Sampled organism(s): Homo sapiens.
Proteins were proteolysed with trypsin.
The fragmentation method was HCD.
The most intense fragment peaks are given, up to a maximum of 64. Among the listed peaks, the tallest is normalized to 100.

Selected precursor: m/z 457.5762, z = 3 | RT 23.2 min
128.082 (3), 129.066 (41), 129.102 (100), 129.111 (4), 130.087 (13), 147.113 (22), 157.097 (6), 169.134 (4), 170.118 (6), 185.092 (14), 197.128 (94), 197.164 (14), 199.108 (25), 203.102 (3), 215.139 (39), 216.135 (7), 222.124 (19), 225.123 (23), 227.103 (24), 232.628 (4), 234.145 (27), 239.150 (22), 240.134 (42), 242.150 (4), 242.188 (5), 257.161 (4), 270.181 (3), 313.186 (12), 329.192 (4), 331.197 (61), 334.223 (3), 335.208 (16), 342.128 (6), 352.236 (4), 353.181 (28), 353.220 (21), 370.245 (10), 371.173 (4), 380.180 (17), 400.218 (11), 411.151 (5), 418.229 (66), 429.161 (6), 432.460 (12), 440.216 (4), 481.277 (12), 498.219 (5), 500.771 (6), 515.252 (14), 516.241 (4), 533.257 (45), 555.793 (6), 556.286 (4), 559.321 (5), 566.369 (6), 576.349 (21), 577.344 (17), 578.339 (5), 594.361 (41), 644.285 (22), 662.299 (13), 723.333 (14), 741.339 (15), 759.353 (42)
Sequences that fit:
  EIQKLPEN(deam)SPSK, 99%
Chemical formula: C59H99N15O22
Monoisotopic mass: 1369.7089 Da
Mass error: -1.6 ppm
Intensity explained: 64%
Protein: ERO1-like protein beta (ERO1B, Q86YB8)
Observed mass: 1369.707 Da
Stretches of unproven order: E1-Q3, K4-L5
What each peak is: {"129.102": "y1-H2O", "130.087": "y1-NH3", "147.113": "y1", "157.097": "y3-H2O++", "185.092": "internal SP", "199.108": "internal PE-CO", "215.139": "a2", "216.135": "y2-H2O", "225.123": "b2-H2O", "227.103": "internal PE", "234.145": "y2", "242.150": "internal IQ", "242.188": "internal KL", "257.161": "internal QK", "313.186": "y3-H2O", "331.197": "y3", "342.128": "internal PEN(deam)", "353.181": "b3-H2O", "370.245": "internal IQK", "371.173": "y7-H2O++", "380.180": "y7++", "400.218": "y4-H2O", "418.229": "y4", "429.161": "internal PEN(deam)S", "481.277": "b4-H2O", "500.771": "y9++", "533.257": "y5", "555.793": "y10-H2O++", "556.286": "y10-NH3++", "594.361": "b5-H2O", "644.285": "y6-H2O", "662.299": "y6", "741.339": "y7-H2O", "759.353": "y7"}